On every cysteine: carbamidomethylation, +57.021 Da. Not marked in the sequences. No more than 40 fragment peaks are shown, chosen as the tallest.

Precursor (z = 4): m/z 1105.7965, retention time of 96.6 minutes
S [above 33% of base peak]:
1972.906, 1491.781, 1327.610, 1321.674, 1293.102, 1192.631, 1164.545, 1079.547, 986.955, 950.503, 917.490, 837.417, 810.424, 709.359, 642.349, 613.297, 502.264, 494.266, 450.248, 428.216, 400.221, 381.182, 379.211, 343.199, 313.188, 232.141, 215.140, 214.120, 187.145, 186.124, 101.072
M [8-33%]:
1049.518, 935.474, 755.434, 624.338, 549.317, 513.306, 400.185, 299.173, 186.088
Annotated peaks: {"232.141": "y(2)", "379.211": "y(3)", "450.248": "y(4)", "549.317": "y(5)", "935.474": "y(9)", "1049.518": "y(10)", "1164.545": "y(11)", "1327.610": "y(12)", "1972.906": "y(17)", "986.955": "y(17)++", "1293.102": "y(23)++", "494.266": "a(3)", "299.173": "QVA internal", "313.188": "NVV internal", "400.185": "VDGQ internal", "428.216": "NVVD internal", "101.072": "imm(Q)"}
Call: [+42.0106]-HRWRQIRNMVIFRNVVDGQPFTNWYDNGSNQVAFGR
Estimated confidence: 0.90
Molecular formula: C197H291N63O53S; Theoretical neutral mass: 4419.1733 Da; Explained intensity: 39%; Protein match: Pancreatic alpha-amylase (AMY2A, P04746); Residues: 401-436; Taxon: Homo sapiens; Observed mass: 4419.157 Da; Stretches of unproven order: H1-R13, N14-Q19, P20-W24, G28-Q31, G35-R36

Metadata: Sample: Homo sapiens. MS/MS fragmentation: HCD.